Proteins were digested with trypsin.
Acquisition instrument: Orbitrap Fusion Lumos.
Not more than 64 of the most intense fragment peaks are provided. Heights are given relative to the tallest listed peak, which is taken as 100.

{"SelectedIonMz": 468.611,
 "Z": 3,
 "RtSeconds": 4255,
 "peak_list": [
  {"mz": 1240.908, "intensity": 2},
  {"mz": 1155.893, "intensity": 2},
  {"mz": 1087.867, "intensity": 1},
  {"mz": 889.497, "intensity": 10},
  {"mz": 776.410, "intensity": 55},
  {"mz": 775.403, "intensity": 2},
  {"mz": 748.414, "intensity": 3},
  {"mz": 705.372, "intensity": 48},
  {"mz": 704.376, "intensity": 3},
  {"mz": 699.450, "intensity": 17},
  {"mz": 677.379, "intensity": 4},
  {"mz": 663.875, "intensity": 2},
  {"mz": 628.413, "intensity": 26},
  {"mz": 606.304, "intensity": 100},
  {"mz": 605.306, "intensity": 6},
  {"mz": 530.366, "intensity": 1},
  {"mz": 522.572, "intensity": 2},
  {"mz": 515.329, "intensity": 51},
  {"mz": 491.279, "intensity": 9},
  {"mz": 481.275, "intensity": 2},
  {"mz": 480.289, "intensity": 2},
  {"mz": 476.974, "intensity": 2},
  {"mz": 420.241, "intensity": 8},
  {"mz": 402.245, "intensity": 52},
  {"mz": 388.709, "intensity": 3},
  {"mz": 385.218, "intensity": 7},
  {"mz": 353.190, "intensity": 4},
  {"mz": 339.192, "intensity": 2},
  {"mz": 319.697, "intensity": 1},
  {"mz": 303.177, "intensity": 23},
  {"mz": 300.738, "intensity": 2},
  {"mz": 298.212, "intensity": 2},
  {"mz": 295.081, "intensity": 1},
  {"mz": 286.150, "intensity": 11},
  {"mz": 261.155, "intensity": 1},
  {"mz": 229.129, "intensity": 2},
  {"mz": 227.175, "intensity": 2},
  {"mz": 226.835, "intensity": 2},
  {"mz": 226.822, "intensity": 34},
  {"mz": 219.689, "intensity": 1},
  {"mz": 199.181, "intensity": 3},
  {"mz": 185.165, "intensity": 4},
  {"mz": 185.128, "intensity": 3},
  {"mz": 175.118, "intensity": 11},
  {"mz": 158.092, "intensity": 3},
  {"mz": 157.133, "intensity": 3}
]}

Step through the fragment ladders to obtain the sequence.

The precursor at m/z 468.611 with charge 3+ has a neutral mass of 1402.811 Da.

y ions in order from the C-terminus, measured from water plus a proton (19.018):
y1 175.118: +156.100 = R
y? 303.177: +128.059 = a gap consistent with Q, or A + G
y? 402.245: +99.068 = V
y? 515.329: +113.084 = L/I
y? 628.413: +113.084 = L/I
y? 699.450: +71.037 = A
What is left from the last y ion to MH+: 704.37 = a stretch that the mass alone does not identify

b ions read from the N-terminal end; the starting point is a proton (1.007):
b1 420.241: +419.234 = D with the terminal +304.21
b2 491.279: +71.038 = A
b3 606.304: +115.025 = D
b4 705.372: +99.068 = V
b5 776.410: +71.038 = A
b6 889.497: +113.087 = L/I

So far the sequence reads (tmtpro)-DADVALLV<gap 128.059>R, with masses in place of the unread parts. Mass does not tell L from I, so L stands for either.

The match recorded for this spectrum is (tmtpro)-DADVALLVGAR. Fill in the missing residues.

128.059: GA, 128.059 by calculation
Its calculated mass is 1402.810 Da, and the precursor gives 1402.811.

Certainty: 0.99
Fragment assignments:
mz,ion
606.304,b3
776.410,b5
402.245,y4
515.329,y5
705.372,b4
628.413,y6
303.177,y3
699.450,y7
286.150,y3-NH3
175.118,y1
889.497,b6
491.279,b2
420.241,b1
385.218,y4-NH3
677.379,a4
157.133,int(AL-CO)
158.092,y1-NH3
748.414,a5
199.181,int(LL-CO)
185.128,int(AL)
298.212,int(ALL)
229.129,y2-NH3
227.175,int(LL)